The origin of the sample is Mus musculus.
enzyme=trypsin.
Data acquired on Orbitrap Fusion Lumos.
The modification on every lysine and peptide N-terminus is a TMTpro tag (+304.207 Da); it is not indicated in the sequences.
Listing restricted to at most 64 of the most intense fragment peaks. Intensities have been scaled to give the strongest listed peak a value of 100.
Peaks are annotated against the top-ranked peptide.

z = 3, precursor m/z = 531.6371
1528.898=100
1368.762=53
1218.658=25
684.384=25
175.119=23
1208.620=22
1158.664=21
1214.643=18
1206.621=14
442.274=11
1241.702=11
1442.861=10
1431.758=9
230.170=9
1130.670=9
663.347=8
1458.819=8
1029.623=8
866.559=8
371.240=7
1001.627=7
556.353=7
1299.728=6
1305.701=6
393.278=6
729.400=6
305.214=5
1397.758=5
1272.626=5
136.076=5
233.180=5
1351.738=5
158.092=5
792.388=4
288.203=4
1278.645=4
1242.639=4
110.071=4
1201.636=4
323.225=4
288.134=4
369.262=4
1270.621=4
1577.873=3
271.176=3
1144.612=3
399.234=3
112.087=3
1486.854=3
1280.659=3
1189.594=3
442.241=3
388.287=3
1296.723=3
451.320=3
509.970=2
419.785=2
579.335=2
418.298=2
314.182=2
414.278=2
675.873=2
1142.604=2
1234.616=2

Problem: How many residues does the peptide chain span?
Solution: 7 residues.

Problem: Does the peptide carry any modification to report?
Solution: Yes, record oxidation on M5.

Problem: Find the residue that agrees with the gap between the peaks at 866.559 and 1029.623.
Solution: The gap is 163.064, which matches tyrosine (Y), residue mass 163.063.

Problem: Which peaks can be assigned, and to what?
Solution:
175.119 → y1+ +R
288.203 → y2+ +L
369.262 → b1++ +K
866.559 → b2+ +E
1029.623 → b3+ +Y
1158.664 → b4+ +E
1305.701 → b5+ +M[+15.9949]
158.092 → y1-NH3+
271.176 → y2-NH3+
371.240 → y3-CH4SO+
663.347 → y5-CH4SO+
792.388 → y6-CH4SO+
1241.702 → b5-CH4SO+
1001.627 → a3+
1130.670 → a4+
112.087 → imm R-NH3
136.076 → imm Y
305.214 → intact tag

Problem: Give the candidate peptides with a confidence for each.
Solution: KEYEM[+15.9949]LR
Confidence in the match: 99%
Runners-up: -

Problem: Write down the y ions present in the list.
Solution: y1 and y2.

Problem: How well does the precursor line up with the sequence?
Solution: The error is +0.4 ppm relative to the theoretical m/z of 531.6369.

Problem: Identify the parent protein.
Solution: E3 ubiquitin-protein ligase BRE1A (Rnf20, Q5DTM8), residues 450 to 456; it is shared, with other genes numbering 1.

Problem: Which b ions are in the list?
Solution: b1, b2, b3, b4 and b5.